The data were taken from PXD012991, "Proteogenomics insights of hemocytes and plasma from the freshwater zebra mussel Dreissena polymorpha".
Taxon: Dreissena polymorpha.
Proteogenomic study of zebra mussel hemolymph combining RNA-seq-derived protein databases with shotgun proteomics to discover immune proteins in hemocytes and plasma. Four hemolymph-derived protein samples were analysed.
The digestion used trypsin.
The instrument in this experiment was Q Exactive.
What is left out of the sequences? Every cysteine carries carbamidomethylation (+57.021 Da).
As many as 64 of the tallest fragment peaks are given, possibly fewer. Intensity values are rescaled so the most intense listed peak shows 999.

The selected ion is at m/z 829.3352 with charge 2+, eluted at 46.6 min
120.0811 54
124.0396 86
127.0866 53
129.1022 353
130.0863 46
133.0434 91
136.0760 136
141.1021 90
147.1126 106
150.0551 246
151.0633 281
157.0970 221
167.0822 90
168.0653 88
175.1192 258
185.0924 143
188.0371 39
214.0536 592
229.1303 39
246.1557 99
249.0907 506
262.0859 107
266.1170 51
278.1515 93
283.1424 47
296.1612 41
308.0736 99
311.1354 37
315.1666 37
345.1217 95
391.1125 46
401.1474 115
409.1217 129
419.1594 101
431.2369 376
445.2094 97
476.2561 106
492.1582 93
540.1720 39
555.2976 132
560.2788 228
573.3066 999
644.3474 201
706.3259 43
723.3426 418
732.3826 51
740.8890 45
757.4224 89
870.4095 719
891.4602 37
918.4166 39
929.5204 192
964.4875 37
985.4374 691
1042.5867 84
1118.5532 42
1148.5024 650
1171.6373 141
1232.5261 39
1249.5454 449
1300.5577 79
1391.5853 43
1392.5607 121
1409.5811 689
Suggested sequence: TM[+15.9949]CTYDFYEGQAR (confidence 0.99)
Mods: oxidation on M2; Theoretical neutral mass: 1656.6548 Da; Precursor error: +0.6 ppm; Matched intensity: 54%; Bonds covered: 10 of 12; From protein: Nucleoside phosphorylase domain-containing protein (DPMN_077983, A0A9D3YPN7); Residues: 220-232; Observed mass: 1656.656 Da; Stretches of unproven order: T1-M2, G10-Q11
Peak identities:
- Imm-F, 120.0811
- Imm-C(cam), 133.0434
- Imm-Y, 136.0760
- y1, 175.1192
- b2-64, 185.0924
- y2-17, 229.1303
- y2, 246.1557
- b2, 249.0907
- internal CT, 262.0859
- internal M[+15.9949]C, 308.0736
- b3-64, 345.1217
- b3-18, 391.1125
- b3, 409.1217
- y4, 431.2369
- b4-18, 492.1582
- y5, 560.2788
- y6, 723.3426
- y7, 870.4095
- y8, 985.4374
- y9, 1148.5024
- y10-17, 1232.5261
- y10, 1249.5454
- y11-17, 1392.5607
- y11, 1409.5811